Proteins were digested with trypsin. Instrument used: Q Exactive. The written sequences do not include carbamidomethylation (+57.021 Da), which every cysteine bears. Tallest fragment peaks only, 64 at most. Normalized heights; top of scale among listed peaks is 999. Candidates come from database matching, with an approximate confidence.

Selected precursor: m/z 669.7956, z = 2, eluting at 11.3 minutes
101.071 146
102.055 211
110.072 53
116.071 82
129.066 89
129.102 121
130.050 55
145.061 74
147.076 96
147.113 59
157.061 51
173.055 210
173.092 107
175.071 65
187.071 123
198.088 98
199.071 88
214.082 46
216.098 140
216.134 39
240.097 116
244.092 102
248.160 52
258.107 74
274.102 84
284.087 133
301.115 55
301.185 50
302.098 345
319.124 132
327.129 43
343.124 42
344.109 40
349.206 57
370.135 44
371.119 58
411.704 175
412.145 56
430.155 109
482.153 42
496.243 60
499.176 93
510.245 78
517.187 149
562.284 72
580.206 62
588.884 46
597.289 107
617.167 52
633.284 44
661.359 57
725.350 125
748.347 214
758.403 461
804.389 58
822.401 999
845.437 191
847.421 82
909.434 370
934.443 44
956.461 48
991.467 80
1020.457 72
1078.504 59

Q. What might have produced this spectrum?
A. DGEQSPGATM[+15.9949]TTK
Est. probability: 99%

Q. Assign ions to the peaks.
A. 147.113 -> y1 +K; 248.160 -> y2 +T; 349.206 -> y3 +T; 496.243 -> y4 +M[+15.9949]; 597.289 -> y5 +T; 725.350 -> y7 +GA; 822.401 -> y8 +P; 411.704 -> y8++; 909.434 -> y9 +S; 173.055 -> b2 +DG; 302.098 -> b3 +E; 430.155 -> b4 +Q; 517.187 -> b5 +S; 129.102 -> y1-H2O; 758.403 -> y8-CH4SO; 804.389 -> y8-H2O; 845.437 -> y9-CH4SO; 1020.457 -> y10-NH3; 510.245 -> y10-H2O++; 284.087 -> b3-H2O; 412.145 -> b4-H2O; 499.176 -> b5-H2O; 145.061 -> a2; 274.102 -> a3; 129.066 -> internal GA; 173.092 -> internal AT; 187.071 -> internal GE; 198.088 -> internal QS-H2O; 216.098 -> internal QS; 240.097 -> internal EQ-H2O; 258.107 -> internal EQ; 101.071 -> imm(Q); 102.055 -> imm(E)

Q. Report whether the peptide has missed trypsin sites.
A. Count: 0.